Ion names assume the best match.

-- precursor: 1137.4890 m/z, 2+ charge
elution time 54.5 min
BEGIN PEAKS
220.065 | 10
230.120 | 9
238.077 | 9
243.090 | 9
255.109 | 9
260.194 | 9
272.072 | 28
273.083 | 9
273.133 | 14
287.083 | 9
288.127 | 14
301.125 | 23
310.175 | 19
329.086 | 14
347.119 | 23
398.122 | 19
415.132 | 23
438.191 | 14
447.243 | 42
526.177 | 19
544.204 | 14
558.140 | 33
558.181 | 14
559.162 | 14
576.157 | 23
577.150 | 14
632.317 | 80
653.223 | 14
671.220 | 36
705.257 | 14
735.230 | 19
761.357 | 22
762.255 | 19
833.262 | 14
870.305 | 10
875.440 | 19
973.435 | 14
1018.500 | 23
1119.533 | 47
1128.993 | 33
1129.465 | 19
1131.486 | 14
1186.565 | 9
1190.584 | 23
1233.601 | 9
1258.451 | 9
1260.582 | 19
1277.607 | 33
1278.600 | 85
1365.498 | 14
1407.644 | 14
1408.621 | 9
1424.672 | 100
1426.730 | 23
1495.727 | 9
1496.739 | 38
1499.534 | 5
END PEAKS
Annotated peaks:
y2: 310.175
y3: 447.243
y5: 632.317
y6: 761.357
y9: 1018.500
y10: 1119.533
y11: 1190.584
y12: 1277.607
y13: 1424.672
y14: 1495.727
y12-NH3: 1260.582
y13-NH3: 1407.644
b2-NH3: 272.072
b3-NH3: 329.086
b4-H2O: 415.132
b5-NH3: 576.157
b7-NH3: 833.262
parent-NH3²⁺: 1128.993
int. C(cam)W: 347.119
First choice: QC(cam)GSC(cam)WAFSATGSLEGQHYK (firm, 99%)
Formula: C97H140N28O32S2
Calculated mass: 2272.9630 Da
Explained intensity: 48%
Cleavages seen: 10 of 19
Precursor neutral mass: 2272.963 Da
Order taken from the database: Q1-W6, G12-L14, G16-Q17, Y19-K20

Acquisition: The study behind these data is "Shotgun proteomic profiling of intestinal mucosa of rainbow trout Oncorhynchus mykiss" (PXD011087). The sample derives from Oncorhynchus mykiss. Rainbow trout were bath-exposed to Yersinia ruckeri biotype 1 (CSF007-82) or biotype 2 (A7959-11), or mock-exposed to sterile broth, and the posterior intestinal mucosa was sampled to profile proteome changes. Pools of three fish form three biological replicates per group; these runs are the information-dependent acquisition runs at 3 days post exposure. Conditions of this sample: material: posterior intestinal mucosa; treatment: Yersinia ruckeri biotype 1 (CSF007-82) bath exposure; time: 3 days post exposure; extract: FASP tryptic digest. Protein digestion was performed with trypsin. Note that the instrument was TripleTOF 5600.